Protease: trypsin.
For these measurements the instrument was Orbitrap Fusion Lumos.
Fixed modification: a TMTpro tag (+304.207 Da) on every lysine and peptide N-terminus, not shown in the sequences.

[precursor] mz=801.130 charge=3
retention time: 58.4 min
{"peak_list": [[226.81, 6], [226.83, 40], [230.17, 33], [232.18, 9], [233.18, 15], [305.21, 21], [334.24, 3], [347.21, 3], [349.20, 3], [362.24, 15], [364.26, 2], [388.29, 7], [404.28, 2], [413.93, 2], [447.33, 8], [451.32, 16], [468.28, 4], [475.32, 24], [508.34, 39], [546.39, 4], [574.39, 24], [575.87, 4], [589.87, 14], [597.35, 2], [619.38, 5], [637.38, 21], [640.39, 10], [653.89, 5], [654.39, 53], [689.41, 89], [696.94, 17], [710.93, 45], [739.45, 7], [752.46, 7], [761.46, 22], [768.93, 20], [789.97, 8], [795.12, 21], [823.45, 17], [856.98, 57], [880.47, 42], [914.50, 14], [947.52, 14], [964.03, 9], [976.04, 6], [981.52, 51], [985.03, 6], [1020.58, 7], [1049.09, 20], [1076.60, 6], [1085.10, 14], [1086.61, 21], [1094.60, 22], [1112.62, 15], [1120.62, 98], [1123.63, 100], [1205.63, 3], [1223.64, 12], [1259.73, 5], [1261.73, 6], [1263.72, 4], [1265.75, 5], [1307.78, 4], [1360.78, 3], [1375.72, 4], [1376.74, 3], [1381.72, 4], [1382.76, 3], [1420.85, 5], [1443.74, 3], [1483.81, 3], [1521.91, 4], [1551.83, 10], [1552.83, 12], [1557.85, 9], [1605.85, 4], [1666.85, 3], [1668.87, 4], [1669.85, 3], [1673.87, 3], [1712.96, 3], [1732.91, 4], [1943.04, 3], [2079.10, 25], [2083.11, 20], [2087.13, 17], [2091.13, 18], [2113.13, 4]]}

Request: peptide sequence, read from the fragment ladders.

Precursor record: m/z 801.130 | charge 3+ | neutral mass 2400.368 Da.

Start at 19.018 (water plus a proton) and follow the y series from the C-terminus:
y1 451.32: +432.30 = K(+304.21)
y2 508.34: +57.02 = G
y3 637.38: +129.04 = E
y ion 823.45: +186.07 = a gap that may be W, or A + D, or E + G (this step gives no order)
y ion 880.47: +57.02 = G
y ion 981.52: +101.05 = T
y ion 1094.60: +113.08 = L/I
y ion 1223.64: +129.04 = E
y ion 1712.96: +489.32 = a gap that may be G + K(+304.21) (this step gives no order)
From the last y ion to the intact peptide (MH+): 688.42 = unidentified residues

From the N-terminus, the b series, with one proton (1.007) as its origin:
b1 362.24: +361.23 = G with the terminal +304.21
b2 475.32: +113.08 = L/I
b3 574.39: +99.07 = V
b4 689.41: +115.02 = D
b ion 1307.78: +618.37 = a gap that may be K(+304.21) + W (this step gives no order)
b ion 1420.85: +113.07 = L/I
b ion 1521.91: +101.06 = T

From these steps alone: GLVD[gap 489.32]ELTG[gap 186.07]EGK. Read L as L or I.

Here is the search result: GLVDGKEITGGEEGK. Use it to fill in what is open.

GK[TMTpro] weighs 489.324, for the gap of 489.32.
GE weighs 186.064, for the gap of 186.07.
Whole peptide: calculated 2400.368 Da, measured 2400.368.

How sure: 99%
Assigned peaks:
451.32  y1
508.34  y2
637.38  y3
823.45  y5
880.47  y6
981.52  y7
1094.60  y8
1223.64  y9
1712.96  y11
856.98  y11++
914.50  y12++
964.03  y13++
1020.58  y14++
362.24  b1
475.32  b2
574.39  b3
689.41  b4
589.87  b6++
1307.78  b7
654.39  b7++
1420.85  b8
710.93  b8++
1521.91  b9
761.46  b9++
789.97  b10++
947.52  b13++
976.04  b14++
619.38  y3-H2O
1076.60  y8-H2O
1205.63  y9-H2O
752.46  b9-H2O++
334.24  a1
447.33  a2
546.39  a3
795.12  p-H2O+++
305.21  cleaved tag